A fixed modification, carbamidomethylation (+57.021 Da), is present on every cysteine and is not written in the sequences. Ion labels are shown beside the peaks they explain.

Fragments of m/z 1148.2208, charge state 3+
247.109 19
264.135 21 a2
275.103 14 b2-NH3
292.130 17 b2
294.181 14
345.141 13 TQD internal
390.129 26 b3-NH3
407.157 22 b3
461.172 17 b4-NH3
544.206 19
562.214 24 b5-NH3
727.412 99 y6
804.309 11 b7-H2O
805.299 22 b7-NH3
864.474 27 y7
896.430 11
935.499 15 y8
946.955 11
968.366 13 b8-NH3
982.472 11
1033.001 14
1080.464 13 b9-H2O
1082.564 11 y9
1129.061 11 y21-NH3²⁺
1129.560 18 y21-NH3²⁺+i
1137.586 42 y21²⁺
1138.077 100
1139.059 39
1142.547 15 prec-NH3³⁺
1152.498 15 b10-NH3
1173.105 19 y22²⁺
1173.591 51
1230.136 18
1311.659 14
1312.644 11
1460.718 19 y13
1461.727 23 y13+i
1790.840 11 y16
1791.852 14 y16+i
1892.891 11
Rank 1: QYDATQDYLAPLTATGSWGGTYFAHPLNLDR (probable)
Elemental formula: C156H224N40O49
Monoisotopic mass: 3441.6266 Da
Order not shown by the fragments: Q1-Y2, A4-L9, P11-T15, G16-W18, G19-Y22, P26-R31

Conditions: Sample origin: Burkholderia sp. H5.7(2011). Sample details: strain: SRS-46; genome: SAMN08567954; material: cells; treatment: untreated (no uranium); dose: 0 µM uranium; time: 1 day; medium: 4 M medium with 0.04% yeast extract. Protease for the digest: trypsin. The data come from Q Exactive.